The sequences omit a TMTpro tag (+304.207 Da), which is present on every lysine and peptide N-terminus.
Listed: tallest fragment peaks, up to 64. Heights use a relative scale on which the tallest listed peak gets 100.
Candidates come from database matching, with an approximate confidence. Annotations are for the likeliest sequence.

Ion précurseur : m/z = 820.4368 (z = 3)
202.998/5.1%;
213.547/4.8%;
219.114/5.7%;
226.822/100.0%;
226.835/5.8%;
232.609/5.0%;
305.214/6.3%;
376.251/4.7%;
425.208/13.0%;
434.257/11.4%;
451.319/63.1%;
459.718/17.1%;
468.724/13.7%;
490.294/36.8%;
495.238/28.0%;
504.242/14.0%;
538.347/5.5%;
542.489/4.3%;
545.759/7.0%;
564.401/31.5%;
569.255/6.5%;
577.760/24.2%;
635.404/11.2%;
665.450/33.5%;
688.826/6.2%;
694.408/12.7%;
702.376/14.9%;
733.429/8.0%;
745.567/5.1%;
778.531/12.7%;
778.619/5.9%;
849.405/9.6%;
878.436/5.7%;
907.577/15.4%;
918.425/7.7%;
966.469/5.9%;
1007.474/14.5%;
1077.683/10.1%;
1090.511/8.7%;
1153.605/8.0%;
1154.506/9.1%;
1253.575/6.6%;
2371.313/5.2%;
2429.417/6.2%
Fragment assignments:
- 451.319: y1 +K
- 564.401: y2 +L
- 665.450: y3 +T
- 778.531: y4 +L
- 907.577: y5 +E
- 1077.683: y7 +GI
- 376.251: b1 +A
- 490.294: b2 +N
- 702.376: b4 +PD
- 849.405: b5 +M(+15.99)
- 1007.474: b7 +SA
- 1154.506: b8 +M(+15.99)
- 1253.575: b9 +V
- 918.425: b6-H2O
- 1090.511: b8-CH4SO
- 305.214: intact tag
Top candidate: ANPDM(+15.99)SAM(+15.99)VEGIELTLK
ID confidence: medium, 75%
Precursor neutral mass: 2458.289 Da

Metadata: The digestion used trypsin. Acquisition was done on Orbitrap Fusion Lumos.